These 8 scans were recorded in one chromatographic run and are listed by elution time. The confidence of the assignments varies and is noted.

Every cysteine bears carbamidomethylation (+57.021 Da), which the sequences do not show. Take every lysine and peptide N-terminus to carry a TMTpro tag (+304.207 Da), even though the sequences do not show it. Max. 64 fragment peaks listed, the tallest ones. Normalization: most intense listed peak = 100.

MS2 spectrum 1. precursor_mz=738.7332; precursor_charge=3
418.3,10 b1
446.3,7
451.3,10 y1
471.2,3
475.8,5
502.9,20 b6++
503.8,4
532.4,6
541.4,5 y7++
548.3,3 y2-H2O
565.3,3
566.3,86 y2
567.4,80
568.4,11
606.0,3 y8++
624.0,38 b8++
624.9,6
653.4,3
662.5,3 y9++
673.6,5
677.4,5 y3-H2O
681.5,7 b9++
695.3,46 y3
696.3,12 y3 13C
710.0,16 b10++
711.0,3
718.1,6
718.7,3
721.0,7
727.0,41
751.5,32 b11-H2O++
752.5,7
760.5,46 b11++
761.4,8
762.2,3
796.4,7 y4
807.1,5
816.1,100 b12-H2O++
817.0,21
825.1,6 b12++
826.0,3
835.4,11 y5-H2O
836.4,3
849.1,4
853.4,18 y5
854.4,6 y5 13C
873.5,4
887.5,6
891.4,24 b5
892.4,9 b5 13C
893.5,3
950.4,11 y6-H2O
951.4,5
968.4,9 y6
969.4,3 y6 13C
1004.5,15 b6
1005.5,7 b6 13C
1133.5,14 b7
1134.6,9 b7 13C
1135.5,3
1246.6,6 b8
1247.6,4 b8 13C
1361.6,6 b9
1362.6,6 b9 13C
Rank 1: LDNLMLELDGTEN(deam)K
Estimated confidence: 0.99

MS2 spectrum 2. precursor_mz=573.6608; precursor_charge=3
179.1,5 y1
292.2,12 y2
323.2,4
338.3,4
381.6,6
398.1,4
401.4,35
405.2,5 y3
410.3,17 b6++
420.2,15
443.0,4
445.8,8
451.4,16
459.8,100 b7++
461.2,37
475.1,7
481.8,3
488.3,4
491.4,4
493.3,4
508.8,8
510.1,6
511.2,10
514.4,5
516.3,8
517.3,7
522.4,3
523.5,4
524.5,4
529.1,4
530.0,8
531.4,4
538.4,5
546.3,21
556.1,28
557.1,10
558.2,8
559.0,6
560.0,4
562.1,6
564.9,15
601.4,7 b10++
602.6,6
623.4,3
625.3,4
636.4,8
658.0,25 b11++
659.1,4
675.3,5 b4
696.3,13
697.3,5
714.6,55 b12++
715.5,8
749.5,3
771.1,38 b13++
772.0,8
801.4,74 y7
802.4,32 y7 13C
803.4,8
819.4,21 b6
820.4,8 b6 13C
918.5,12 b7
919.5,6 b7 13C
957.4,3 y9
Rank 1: AVTVSGVPDAIILC
Estimated confidence: 0.90

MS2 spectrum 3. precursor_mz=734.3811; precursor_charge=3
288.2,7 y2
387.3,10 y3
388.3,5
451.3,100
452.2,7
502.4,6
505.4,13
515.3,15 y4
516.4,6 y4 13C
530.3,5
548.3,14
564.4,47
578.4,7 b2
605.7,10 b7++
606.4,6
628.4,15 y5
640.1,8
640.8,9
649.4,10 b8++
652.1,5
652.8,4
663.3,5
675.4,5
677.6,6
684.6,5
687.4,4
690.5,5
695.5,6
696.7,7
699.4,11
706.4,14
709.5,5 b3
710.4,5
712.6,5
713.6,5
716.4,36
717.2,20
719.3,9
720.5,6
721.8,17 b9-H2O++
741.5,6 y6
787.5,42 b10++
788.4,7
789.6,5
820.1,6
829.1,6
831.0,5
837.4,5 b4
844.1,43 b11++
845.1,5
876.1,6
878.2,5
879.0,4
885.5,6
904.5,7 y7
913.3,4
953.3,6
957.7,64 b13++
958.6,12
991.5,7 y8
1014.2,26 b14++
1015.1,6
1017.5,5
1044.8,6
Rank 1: CIMQEDESYLLQVLR
Estimated confidence: 0.90

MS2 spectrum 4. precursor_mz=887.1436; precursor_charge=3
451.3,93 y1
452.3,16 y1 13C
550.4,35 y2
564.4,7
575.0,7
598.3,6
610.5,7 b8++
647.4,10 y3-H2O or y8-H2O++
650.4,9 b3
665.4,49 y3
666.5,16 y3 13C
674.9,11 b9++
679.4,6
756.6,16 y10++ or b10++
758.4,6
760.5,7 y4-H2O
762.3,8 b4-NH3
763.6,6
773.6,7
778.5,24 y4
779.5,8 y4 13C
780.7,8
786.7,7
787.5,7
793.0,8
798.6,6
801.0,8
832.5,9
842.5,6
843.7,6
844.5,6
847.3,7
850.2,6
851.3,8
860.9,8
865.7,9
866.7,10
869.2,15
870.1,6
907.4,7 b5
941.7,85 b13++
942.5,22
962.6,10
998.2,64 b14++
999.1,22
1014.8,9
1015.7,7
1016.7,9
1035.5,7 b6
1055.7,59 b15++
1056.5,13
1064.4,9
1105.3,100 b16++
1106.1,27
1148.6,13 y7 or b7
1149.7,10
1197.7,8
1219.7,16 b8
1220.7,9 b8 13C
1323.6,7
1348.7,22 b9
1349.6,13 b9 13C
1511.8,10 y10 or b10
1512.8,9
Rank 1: DVMQ(deam)QQLAEYQELLDVK
Estimated confidence: 0.95

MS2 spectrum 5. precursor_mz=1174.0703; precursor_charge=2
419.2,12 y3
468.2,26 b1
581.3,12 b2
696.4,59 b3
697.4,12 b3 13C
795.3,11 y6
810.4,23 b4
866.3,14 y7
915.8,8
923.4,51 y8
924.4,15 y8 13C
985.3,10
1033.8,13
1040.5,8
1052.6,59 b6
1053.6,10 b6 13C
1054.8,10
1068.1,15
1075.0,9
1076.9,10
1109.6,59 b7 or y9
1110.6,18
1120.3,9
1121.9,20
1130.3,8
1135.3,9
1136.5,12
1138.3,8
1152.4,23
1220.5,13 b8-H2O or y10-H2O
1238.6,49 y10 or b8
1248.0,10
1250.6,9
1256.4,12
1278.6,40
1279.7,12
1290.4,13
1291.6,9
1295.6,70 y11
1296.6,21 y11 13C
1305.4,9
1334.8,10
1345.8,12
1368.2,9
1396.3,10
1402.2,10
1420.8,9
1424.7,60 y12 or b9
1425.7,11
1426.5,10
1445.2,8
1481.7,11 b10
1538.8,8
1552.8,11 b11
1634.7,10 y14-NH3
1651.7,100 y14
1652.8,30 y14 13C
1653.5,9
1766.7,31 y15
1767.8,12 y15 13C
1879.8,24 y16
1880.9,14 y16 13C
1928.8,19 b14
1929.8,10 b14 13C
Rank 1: YIDNIEGEWGAFNDIMR
Estimated confidence: 0.99

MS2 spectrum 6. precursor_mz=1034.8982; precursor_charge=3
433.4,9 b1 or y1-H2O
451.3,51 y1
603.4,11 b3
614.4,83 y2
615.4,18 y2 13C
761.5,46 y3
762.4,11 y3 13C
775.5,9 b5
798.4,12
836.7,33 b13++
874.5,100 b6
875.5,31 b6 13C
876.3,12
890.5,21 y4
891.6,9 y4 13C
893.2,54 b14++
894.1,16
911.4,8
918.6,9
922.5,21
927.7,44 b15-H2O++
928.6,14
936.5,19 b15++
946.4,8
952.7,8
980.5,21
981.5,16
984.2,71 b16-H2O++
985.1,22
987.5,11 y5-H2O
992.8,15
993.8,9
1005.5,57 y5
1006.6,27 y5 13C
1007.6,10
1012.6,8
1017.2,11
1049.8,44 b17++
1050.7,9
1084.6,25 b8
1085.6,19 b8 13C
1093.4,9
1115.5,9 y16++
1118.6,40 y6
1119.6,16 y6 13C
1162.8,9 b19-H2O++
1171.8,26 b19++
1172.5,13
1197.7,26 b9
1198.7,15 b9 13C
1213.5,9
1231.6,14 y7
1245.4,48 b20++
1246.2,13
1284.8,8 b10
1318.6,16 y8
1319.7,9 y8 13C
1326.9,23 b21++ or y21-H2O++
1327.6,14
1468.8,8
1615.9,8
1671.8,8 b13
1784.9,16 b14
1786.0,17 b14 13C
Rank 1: QGLN(deam)GVPILSEEELSLLDEFYK
Estimated confidence: 0.95

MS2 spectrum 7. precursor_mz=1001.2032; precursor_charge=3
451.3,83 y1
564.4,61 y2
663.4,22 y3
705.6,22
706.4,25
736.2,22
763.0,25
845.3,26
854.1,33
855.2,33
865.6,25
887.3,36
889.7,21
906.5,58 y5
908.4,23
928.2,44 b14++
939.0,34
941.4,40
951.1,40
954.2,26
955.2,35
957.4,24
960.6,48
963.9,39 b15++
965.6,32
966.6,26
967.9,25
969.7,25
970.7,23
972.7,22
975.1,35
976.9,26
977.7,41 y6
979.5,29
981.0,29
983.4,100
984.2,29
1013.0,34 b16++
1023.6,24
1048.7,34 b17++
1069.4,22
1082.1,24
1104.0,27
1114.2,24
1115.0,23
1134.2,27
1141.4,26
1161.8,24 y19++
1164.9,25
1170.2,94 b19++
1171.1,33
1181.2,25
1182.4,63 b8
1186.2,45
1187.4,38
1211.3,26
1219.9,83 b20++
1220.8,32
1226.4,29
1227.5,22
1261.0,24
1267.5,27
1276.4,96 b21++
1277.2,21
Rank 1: N(deam)FLTQDSADLDSIEAVANEVLK
Estimated confidence: 0.35
Alternatives: NFLTQ(deam)DSADLDSIEAVANEVLK 0.05
The peaks do not settle the modification site.

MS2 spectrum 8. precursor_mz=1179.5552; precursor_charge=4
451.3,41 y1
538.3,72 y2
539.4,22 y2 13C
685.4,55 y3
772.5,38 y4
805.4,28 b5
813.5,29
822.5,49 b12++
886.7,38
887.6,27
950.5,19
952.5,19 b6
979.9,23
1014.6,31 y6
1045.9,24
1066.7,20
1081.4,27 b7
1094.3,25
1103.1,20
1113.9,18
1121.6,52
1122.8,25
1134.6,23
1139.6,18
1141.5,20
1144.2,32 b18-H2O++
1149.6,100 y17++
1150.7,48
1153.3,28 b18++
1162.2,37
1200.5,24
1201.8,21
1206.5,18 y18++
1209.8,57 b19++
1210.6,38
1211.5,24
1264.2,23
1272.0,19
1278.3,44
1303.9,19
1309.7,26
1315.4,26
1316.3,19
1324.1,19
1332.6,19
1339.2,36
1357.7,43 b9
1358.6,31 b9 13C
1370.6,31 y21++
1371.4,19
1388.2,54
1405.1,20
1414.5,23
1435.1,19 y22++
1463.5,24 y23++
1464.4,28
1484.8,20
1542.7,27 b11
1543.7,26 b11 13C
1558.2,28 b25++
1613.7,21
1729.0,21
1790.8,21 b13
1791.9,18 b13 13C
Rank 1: AEN(deam)GQFEEFGQTFGENDVIGCFANFETEEVELSFSK
Estimated confidence: 0.90

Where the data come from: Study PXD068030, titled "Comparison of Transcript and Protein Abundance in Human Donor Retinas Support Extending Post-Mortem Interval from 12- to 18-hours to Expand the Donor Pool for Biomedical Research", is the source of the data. In terms of species, the sample is from Homo sapiens. The sample: material: retina (macular punch inferior to fovea); mixed in multiplex: post-mortem interval 12 h and 18 h, 7 donors; fraction: high pH fraction 25% acetonitrile. Cleaved with trypsin. Instrument used: Orbitrap Eclipse. Fragmentation used: CID. Expect fragment mass errors of up to 0.5 m/z.